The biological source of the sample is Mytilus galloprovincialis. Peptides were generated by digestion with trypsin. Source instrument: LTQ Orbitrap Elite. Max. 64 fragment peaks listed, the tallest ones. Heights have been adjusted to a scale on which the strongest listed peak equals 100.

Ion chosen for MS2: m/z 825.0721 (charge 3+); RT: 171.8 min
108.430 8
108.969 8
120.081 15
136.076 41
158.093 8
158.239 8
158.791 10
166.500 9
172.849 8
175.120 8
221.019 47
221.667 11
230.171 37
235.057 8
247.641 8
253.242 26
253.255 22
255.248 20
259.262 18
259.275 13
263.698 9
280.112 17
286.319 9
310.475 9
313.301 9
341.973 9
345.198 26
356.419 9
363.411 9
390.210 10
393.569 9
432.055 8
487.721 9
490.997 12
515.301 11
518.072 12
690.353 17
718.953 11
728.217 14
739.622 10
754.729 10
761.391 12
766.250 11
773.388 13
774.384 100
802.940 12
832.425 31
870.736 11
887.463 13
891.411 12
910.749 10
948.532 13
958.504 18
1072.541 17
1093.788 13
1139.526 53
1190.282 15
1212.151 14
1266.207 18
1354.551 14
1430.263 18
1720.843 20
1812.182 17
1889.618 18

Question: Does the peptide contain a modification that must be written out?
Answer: Yes, list a TMT 6/10/11-plex tag on the N-terminus, deamidation on N1 and carbamidomethylation on C12.

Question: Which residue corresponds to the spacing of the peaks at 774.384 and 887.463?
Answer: It works out to 113.079, which fits leucine or isoleucine (L/I) (residue mass 113.084).

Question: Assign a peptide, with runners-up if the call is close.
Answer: [TMT6plex]-N[Deamidated]IGSGDIANYVC[Carbamidomethyl]FAANSVGTGR
Match probability: 0.99
Runners-up: none

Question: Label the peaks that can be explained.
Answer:
120.081 → F immonium
136.076 → Y immonium
158.093 → y_1-NH3+
175.120 → y_1+
230.171 → cleaved tag
345.198 → b_1+
390.210 → y_4+
515.301 → b_3+
690.353 → y_7+
761.391 → y_8+
774.384 → b_6+
832.425 → y_9+
887.463 → b_7+
958.504 → b_8+
1072.541 → b_9+
1139.526 → y_11+

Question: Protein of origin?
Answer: Hemicentin (MGAL_10B047027, A0A8B6FU41), residues 2017 to 2038.